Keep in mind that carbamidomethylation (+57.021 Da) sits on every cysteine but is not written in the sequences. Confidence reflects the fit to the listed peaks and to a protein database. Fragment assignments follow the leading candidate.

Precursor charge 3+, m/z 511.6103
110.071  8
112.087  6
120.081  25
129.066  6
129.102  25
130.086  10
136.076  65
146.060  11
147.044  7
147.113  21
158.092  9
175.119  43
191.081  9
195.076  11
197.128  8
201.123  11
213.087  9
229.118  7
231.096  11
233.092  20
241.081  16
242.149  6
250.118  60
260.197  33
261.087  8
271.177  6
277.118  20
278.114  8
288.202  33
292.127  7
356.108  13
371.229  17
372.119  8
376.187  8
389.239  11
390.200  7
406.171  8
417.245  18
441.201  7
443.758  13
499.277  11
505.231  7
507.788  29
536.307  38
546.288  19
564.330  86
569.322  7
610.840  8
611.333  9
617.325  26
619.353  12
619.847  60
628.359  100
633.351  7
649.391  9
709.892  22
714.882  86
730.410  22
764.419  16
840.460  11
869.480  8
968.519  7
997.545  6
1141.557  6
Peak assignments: 175.119 -> y1 +R | 288.202 -> y2 +L | 417.245 -> y3 +E | 546.288 -> y4 +E | 617.325 -> y5 +A | 730.410 -> y6 +L | 443.758 -> y7^2 +R | 507.788 -> y8^2 +Q | 564.330 -> y9^2 +L | 628.359 -> y10^2 +Q | 709.892 -> y11^2 +Y | 278.114 -> b2 +NY | 406.171 -> b3 +Q | 158.092 -> y1-NH3 | 271.177 -> y2-NH3 | 869.480 -> y7-NH3 | 997.545 -> y8-NH3 | 499.277 -> y8-NH3^2 | 619.353 -> y10-H2O^2 | 619.847 -> y10-NH3^2 | 261.087 -> b2-NH3 | 250.118 -> a2 | 242.149 -> int(QL) | 292.127 -> int(YQ) | 112.087 -> imm R-NH3 | 136.076 -> imm Y
Hits:
- NYQLQRLAEELR (0.99)
Modifications: none; Molecular formula: C66H109N21O21; Calculated monoisotopic mass: 1531.8107 Da; Bonds covered: 11 of 11; Observed mass: 1531.809 Da

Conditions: Sample conditions: run type: standard. The fragmentation method was HCD. Sample: chemically synthesised peptides.